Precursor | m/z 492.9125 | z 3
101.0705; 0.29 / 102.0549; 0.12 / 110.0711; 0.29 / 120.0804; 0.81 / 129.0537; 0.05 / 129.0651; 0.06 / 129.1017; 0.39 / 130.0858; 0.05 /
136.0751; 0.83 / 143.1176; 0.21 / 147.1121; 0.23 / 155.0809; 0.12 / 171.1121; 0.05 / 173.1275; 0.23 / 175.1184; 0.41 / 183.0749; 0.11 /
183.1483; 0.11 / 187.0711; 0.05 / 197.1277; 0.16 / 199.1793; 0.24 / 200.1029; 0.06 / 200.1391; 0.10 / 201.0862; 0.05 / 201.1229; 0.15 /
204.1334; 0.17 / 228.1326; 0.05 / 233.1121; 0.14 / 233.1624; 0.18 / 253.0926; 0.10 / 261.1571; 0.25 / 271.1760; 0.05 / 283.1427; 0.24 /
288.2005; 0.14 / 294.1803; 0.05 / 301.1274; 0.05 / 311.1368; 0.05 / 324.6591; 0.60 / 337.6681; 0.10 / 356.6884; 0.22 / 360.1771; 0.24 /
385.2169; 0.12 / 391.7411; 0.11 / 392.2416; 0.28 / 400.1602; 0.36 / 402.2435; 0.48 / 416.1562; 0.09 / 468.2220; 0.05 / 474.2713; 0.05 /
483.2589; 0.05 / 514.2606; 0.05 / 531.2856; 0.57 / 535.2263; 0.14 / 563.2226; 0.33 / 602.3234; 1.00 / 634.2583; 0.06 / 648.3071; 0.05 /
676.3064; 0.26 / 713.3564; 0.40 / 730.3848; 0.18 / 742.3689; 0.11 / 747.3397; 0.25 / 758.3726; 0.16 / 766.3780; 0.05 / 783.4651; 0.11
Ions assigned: 175.1184 = y1, 288.2005 = y2, 402.2435 = y3, 531.2856 = y4, 602.3234 = y5, 730.3848 = y6, 400.1602 = b3, 563.2226 = b4, 676.3064 = b5, 747.3397 = b6, 271.1760 = y2-NH3, 385.2169 = y3-NH3, 514.2606 = y4-NH3, 713.3564 = y6-NH3, 356.6884 = y6-H2O²⁺, 535.2263 = a4, 648.3071 = a5, 183.0749 = AE-H2O internal, 200.1029 = AQ internal, 200.1391 = NL-CO internal, 201.0862 = AE internal, 228.1326 = NL internal, 253.0926 = DH internal, 301.1274 = HY internal, 416.1562 = DHY internal, 101.0705 = Q immonium, 102.0549 = E immonium, 110.0711 = H immonium, 120.0804 = F immonium, 136.0751 = Y immonium
Rank 1: FDHYLAQAENLR, probability 0.99
Chemical formula: C66H97N19O20
Theoretical neutral mass: 1475.7157 Da
Mass error: -0.0 ppm
Explained intensity: 61%
Bonds covered: 9 of 11
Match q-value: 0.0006
Protein match: Serine/threonine-protein kinase tor (tor, Q86C65)
Position in protein: 573-584
Protein's organism: Dictyostelium discoideum
Order not fixed by the main ion series: F1-H3

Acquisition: Species listed for the study: Dictyostelium discoideum and Salmonella enterica subsp. enterica serovar Typhimurium str. 14028S. Experimental condition: fraction: gel slice 2. Proteins were cut into peptides with trypsin. Peptides were fragmented with HCD and the spectra were recorded on Q Exactive.